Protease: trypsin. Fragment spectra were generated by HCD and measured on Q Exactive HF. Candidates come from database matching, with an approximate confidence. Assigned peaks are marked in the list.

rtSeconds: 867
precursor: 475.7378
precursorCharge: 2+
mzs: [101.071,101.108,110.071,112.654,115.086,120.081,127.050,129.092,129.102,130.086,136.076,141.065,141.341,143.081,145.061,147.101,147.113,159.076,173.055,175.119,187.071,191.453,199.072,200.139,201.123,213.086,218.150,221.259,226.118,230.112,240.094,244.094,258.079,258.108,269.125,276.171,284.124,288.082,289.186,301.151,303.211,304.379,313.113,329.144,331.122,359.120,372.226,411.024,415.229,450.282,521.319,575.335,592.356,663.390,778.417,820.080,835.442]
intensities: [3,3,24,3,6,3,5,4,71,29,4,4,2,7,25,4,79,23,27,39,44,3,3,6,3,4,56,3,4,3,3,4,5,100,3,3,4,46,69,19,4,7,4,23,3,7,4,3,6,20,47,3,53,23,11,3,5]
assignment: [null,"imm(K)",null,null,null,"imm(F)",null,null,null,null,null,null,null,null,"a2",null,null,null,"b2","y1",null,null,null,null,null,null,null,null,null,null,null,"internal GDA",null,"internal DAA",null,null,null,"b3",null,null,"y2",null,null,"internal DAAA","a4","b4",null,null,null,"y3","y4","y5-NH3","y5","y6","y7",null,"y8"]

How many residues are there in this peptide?
It has 9 residues.

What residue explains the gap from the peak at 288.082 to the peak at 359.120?
The spacing of 71.038 matches alanine (A), whose residue mass is 71.037.

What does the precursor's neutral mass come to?
Neutral mass = 2 × (m/z − 1.00728) = 949.461 Da.

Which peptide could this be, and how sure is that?
#1 DGDAAAFKR (high)

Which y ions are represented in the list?
y1, y2, y3, y4, y5, y6, y7 and y8.

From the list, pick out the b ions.
b2, b3 and b4.

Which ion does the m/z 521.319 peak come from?
What appears at m/z 521.319 is y4, namely the last 4 residues (AFKR), charge 1+.